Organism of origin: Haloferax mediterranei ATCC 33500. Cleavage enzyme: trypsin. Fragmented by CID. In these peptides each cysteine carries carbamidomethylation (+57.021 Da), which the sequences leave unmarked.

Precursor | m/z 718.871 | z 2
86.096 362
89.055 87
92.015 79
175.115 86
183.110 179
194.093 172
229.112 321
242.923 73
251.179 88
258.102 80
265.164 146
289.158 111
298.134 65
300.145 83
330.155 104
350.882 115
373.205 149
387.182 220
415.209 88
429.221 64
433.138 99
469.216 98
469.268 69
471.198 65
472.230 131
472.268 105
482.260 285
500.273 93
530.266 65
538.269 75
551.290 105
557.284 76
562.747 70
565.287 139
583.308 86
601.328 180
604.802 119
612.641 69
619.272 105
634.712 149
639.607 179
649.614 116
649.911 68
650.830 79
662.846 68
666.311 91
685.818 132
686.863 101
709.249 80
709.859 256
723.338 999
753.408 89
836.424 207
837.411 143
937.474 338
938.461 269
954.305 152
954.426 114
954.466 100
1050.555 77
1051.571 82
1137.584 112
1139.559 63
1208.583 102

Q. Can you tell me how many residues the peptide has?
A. 13 residues.

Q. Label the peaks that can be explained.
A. y(1) at 175.115, y(2) at 289.158, y(4) at 551.290, y(5) at 666.311, y(6) at 723.338, y(7) at 836.424, y(8) at 937.474, y(9) at 1050.555, y(10) at 1137.584, b(4) at 387.182, b(5) at 500.273, b(6) at 601.328, b(5)-H2O at 482.260, b(6)-H2O at 583.308, b(8)-H2O at 753.408, prec-H2O++ at 709.859, internal ASLT at 373.205, L/I immonium at 86.096

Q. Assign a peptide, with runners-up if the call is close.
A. LDASLTLGDYVNR
Conf.: 0.99